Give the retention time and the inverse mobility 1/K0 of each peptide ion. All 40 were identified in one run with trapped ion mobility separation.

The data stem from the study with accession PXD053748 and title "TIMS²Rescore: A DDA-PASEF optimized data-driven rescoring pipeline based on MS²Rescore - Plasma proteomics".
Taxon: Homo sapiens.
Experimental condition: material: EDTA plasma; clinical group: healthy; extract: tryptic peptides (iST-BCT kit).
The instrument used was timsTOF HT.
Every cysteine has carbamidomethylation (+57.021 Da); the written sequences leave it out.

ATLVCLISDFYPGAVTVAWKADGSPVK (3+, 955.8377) RT 33.0 min; 1/K0 = 1.159
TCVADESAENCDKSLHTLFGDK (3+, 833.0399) RT 21.7 min; 1/K0 = 0.988
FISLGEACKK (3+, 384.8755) RT 18.0 min; 1/K0 = 0.759
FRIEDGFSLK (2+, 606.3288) RT 25.5 min; 1/K0 = 0.942
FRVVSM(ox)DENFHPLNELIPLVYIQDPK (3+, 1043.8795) RT 32.1 min; 1/K0 = 1.086
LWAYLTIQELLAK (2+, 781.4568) RT 33.4 min; 1/K0 = 1.095
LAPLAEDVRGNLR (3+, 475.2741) RT 21.4 min; 1/K0 = 0.803
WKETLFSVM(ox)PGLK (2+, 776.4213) RT 26.8 min; 1/K0 = 1.040
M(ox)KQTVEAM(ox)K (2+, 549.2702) RT 6.8 min; 1/K0 = 0.836
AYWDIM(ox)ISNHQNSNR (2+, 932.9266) RT 22.8 min; 1/K0 = 1.125
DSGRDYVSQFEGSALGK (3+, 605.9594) RT 24.0 min; 1/K0 = 0.857
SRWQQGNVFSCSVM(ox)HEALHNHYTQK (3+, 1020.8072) RT 18.8 min; 1/K0 = 1.175
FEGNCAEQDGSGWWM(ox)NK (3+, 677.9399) RT 22.7 min; 1/K0 = 0.912
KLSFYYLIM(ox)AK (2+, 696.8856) RT 28.5 min; 1/K0 = 1.008
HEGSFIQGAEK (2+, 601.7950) RT 13.3 min; 1/K0 = 0.889
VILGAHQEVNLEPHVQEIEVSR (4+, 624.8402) RT 24.4 min; 1/K0 = 0.927
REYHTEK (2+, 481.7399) RT 1.3 min; 1/K0 = 0.776
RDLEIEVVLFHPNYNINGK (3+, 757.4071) RT 29.9 min; 1/K0 = 1.021
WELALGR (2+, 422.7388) RT 25.9 min; 1/K0 = 0.773
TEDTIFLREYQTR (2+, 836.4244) RT 22.7 min; 1/K0 = 1.109
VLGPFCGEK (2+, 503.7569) RT 20.3 min; 1/K0 = 0.825
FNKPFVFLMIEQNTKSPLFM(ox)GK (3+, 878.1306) RT 31.7 min; 1/K0 = 1.029
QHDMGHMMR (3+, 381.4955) RT 10.0 min; 1/K0 = 0.728
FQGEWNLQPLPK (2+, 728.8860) RT 27.5 min; 1/K0 = 1.012
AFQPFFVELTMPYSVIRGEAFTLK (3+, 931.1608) RT 33.5 min; 1/K0 = 1.028
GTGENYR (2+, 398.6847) RT 7.2 min; 1/K0 = 0.734
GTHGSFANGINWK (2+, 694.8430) RT 20.1 min; 1/K0 = 0.954
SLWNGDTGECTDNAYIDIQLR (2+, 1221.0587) RT 30.8 min; 1/K0 = 1.245
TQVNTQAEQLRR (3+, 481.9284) RT 12.1 min; 1/K0 = 0.776
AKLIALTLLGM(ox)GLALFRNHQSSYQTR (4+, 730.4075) RT 32.4 min; 1/K0 = 0.949
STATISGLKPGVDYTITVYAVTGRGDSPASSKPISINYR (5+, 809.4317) RT 28.3 min; 1/K0 = 1.023
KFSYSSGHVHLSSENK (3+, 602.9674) RT 13.4 min; 1/K0 = 0.822
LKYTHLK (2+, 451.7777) RT 10.1 min; 1/K0 = 0.798
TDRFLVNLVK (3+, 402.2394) RT 25.2 min; 1/K0 = 0.731
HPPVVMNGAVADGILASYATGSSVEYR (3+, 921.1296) RT 30.0 min; 1/K0 = 1.001
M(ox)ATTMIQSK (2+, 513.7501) RT 12.4 min; 1/K0 = 0.825
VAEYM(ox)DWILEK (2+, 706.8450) RT 27.3 min; 1/K0 = 0.991
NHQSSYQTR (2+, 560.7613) RT 3.9 min; 1/K0 = 0.837
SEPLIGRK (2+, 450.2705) RT 12.0 min; 1/K0 = 0.786
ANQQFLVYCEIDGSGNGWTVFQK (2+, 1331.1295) RT 31.7 min; 1/K0 = 1.270